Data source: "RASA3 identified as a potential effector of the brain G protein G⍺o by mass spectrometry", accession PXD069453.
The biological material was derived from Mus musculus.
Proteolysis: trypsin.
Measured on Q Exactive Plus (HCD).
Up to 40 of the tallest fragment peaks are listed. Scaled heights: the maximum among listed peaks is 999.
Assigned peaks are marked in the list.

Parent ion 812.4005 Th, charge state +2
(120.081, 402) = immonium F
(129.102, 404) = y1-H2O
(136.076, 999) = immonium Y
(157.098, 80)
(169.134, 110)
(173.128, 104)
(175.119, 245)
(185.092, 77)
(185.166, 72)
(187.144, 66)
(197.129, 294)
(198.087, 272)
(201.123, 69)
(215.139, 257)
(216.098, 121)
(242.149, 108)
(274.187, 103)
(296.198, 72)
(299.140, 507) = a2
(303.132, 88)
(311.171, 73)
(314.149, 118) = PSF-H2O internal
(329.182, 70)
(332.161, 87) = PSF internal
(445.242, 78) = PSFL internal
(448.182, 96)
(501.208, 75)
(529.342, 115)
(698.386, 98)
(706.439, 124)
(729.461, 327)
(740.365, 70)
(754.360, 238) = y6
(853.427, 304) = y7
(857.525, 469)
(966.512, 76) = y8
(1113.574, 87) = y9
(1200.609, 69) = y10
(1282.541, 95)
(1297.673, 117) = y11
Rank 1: YYPSFLVSDLYEK (secure)
Modifications: none
Chemical formula: C79H110N14O23
Mass error: -0.2 ppm
Matched intensity: 48%
Organism: Mus musculus
Measured neutral mass: 1622.786 Da
Residues whose order the peaks leave open: S8-K13